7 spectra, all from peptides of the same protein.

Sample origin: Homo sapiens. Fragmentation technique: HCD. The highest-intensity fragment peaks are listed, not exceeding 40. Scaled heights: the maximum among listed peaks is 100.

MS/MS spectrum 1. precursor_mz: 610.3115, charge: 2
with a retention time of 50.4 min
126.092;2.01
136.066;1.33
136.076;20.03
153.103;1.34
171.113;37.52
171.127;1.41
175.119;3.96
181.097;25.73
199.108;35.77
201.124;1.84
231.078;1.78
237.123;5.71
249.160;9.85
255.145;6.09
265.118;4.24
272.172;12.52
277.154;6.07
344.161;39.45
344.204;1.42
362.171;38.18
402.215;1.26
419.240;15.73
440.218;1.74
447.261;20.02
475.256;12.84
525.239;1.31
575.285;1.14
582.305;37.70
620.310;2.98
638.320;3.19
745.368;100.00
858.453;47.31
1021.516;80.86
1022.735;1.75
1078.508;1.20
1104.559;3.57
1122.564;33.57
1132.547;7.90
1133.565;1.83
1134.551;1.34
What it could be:
* PTYIYYFPR, secure, 99%
What each peak is: y5 (745.368); y7 (1021.516); y6 (858.453); b3-H2O (344.161); b3 (362.171); y4 (582.305); a2 (171.113); b2 (199.108); y8 (1122.564); b2-H2O (181.097); Y immonium (136.076); a4 (447.261); y3 (419.240); b4 (475.256); y2 (272.172); int. YI-CO (249.160); y2-NH3 (255.145); int. YI (277.154); int. TY-CO (237.123); int. TY (265.118); y1 (175.119); y8-H2O (1104.559); b5 (638.320); b5-H2O (620.310); int. YIY (440.218); y3-NH3 (402.215)

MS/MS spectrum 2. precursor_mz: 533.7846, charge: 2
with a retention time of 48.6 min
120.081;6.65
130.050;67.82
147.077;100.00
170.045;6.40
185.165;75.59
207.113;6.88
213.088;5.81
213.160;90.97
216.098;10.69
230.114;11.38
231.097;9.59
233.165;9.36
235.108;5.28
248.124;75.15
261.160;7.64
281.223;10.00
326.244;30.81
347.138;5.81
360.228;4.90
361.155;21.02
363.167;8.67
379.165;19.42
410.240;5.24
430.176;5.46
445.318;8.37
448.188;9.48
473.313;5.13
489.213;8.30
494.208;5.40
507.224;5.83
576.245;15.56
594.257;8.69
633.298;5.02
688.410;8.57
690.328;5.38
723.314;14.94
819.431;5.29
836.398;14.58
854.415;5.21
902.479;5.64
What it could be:
* VLLFSQMTQ, secure, 99%
What each peak is: y1 (147.077); b2 (213.160); a2 (185.165); y2 (248.124); y1-NH3 (130.050); b3 (326.244); y3-H2O (361.155); y3 (379.165); y5-H2O (576.245); y6-H2O (723.314); y7-H2O (836.398); y2-H2O (230.114); int. SQ (216.098); y2-NH3 (231.097); int. SQMT (448.188); int. LF-CO (233.165); y5 (594.257); int. FSQ (363.167); b6 (688.410); a4 (445.318); y4-H2O (489.213); int. LF (261.160); int. FS-CO (207.113); F immonium (120.081); y4 (507.224); int. SQM (347.138); b8-H2O (902.479); int. FSQM (494.208); int. FS (235.108); y7 (854.415); b4 (473.313)

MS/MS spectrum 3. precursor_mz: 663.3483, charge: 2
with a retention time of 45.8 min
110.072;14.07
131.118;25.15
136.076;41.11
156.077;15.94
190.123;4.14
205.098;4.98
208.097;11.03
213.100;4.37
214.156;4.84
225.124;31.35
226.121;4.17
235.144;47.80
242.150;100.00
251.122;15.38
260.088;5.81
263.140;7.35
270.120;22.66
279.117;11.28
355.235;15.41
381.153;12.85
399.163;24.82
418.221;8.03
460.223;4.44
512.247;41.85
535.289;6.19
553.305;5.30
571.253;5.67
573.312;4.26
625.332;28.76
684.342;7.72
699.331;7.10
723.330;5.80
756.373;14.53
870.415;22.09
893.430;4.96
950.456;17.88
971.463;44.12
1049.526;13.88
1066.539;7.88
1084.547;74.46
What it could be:
* LQLTNMIIEGGH, secure, 99%
What each peak is: b2 (242.150); y10 (1084.547); y9 (971.463); y5 (512.247); b2-NH3 (225.124); y6 (625.332); y4 (399.163); y3 (270.120); y8 (870.415); y1 (156.077); b3 (355.235); y7 (756.373); H immonium (110.072); y4-H2O (381.153); y10-H2O (1066.539); b6-NH3 (684.342); a2 (214.156); int. LTNM (460.223); y2 (213.100)

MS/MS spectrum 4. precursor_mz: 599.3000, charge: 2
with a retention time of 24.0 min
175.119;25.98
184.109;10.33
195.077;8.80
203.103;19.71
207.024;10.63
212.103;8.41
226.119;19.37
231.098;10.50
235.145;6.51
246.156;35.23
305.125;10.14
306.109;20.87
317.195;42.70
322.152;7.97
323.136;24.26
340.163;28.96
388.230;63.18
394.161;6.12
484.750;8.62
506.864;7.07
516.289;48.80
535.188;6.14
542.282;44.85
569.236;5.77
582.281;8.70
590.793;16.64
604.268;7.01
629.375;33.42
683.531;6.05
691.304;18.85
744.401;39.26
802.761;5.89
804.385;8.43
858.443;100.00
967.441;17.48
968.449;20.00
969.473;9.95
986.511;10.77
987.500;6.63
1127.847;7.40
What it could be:
* NPQNDLQAAAR, probable, 90%
What each peak is: y8 (858.443); y4 (388.230); y5 (516.289); y10²⁺ (542.282); y3 (317.195); y7 (744.401); y2 (246.156); y6 (629.375); b3 (340.163); y1 (175.119); b3-NH3 (323.136); int. PQ (226.119); p-NH3²⁺ (590.793); y9 (986.511); a2 (184.109); y9-NH3 (969.473); b2-NH3 (195.077); y9-H2O²⁺ (484.750); b2 (212.103); b3-H2O (322.152); b5 (569.236)

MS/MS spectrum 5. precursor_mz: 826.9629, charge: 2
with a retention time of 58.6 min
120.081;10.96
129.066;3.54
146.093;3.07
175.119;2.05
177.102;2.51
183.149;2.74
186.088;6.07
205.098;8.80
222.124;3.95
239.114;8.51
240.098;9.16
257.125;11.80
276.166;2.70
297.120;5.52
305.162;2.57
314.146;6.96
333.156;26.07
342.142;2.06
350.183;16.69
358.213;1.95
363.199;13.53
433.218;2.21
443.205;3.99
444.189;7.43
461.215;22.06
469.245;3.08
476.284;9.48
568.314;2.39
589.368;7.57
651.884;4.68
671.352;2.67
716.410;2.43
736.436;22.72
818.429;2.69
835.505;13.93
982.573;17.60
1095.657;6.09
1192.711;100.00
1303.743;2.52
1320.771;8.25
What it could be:
* FGQQPIFVFLLSTR, secure, 99%
What each peak is: y10 (1192.711); b3 (333.156); y6 (736.436); b4 (461.215); y8 (982.573); y7 (835.505); y3 (363.199); int. QQ (257.125); F immonium (120.081); y4 (476.284); b2 (205.098); y11 (1320.771); y5 (589.368); b4-NH3 (444.189); int. GQQ (314.146); y9 (1095.657); int. GQ (186.088); y11-H2O²⁺ (651.884); b4-H2O (443.205); y2 (276.166); b7 (818.429); b6 (671.352); a3 (305.162); y11-NH3 (1303.743); a2 (177.102); y12-NH3²⁺ (716.410); a4 (433.218); y1 (175.119); int. PIF (358.213)

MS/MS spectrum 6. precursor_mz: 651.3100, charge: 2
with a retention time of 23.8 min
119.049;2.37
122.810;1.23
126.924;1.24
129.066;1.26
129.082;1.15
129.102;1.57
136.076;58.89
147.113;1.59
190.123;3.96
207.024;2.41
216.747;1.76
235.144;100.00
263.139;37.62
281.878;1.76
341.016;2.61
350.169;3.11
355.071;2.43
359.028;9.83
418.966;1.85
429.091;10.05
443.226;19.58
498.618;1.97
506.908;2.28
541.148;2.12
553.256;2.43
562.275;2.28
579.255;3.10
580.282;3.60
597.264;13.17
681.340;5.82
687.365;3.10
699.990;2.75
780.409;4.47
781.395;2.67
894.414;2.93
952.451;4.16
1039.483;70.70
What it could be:
* YVSGDVTHPQAGA, secure, 99%
What each peak is: a2 (235.144); y11 (1039.483); Y immonium (136.076); b2 (263.139); y5 (443.226); y7 (681.340); y8 (780.409); y10 (952.451); y6 (580.282); b3 (350.169); y2-H2O (129.066)

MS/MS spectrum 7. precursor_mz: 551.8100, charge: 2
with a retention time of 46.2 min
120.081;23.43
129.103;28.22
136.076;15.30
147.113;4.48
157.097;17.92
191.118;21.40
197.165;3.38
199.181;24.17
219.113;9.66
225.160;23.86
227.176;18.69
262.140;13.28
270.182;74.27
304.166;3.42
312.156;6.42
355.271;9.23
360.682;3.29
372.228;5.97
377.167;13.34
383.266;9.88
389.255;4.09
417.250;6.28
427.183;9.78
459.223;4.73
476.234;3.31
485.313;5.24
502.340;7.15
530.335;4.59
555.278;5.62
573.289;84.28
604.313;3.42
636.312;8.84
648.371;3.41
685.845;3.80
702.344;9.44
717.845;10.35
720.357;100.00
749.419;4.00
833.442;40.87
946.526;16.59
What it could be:
* GVLLFPVDDK, secure, 99%
What each peak is: y6 (720.357); y5 (573.289); b3 (270.182); y7 (833.442); a2 (129.103); int. LL-CO (199.181); F immonium (120.081); int. LL (227.176); b2 (157.097); y8 (946.526); y3 (377.167); y2 (262.140); b4 (383.266); int. PVDD (427.183); y6-H2O (702.344); a4 (355.271); a5 (502.340); int. PVD (312.156); y5-H2O (555.278); int. FPVD (459.223); b5 (530.335); y1 (147.113); y4 (476.234); y6²⁺ (360.682)

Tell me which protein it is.
Chromodomain-helicase-DNA-binding protein 1-like (CHD1L, Q86WJ1).

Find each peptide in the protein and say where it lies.
VLLFSQMTQ (366-374), FGQQPIFVFLLSTR (409-422), NPQNDLQAAAR (444-454), LQLTNMIIEGGH (487-498), YVSGDVTHPQAGA (719-731), GVLLFPVDDK (779-788), PTYIYYFPR (869-877).

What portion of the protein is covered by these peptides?
The coverage comes to 78 of 897 residues, or 9%.